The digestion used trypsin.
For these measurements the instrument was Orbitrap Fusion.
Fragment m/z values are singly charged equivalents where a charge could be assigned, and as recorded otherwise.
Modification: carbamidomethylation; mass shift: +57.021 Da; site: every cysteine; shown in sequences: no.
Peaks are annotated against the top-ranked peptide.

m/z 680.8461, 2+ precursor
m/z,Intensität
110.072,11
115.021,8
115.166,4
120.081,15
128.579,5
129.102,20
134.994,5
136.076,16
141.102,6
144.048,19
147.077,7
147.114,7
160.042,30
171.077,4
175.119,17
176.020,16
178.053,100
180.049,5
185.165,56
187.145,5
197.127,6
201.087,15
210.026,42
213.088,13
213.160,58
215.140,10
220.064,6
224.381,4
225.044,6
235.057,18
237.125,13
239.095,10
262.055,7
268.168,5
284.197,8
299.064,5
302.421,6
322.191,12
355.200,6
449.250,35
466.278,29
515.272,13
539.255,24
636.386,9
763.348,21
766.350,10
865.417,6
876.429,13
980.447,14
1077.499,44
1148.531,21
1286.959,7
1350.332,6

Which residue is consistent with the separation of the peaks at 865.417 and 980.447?
A residue mass of 115.027, that of aspartate (D), matches the observed gap of 115.030.

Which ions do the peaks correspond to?
175.119 [y1], 322.191 [y2], 766.350 [y6], 865.417 [y7], 980.447 [y8], 1077.499 [y9], 539.255 [y9++], 1148.531 [y10], 213.160 [b2], 284.197 [b3], 185.165 [a2], 268.168 [VAP internal], 120.081 [imm. F]

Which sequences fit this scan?
IVAPDVNNSEFR [firm]

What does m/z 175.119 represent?
The annotation at m/z 175.119 is y1, which stands for the last residue (R), charge 1+.

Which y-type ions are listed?
y1, y2, y6, y7, y8, y9 and y10.

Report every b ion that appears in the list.
b2 and b3.

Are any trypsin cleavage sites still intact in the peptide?
The peptide contains none.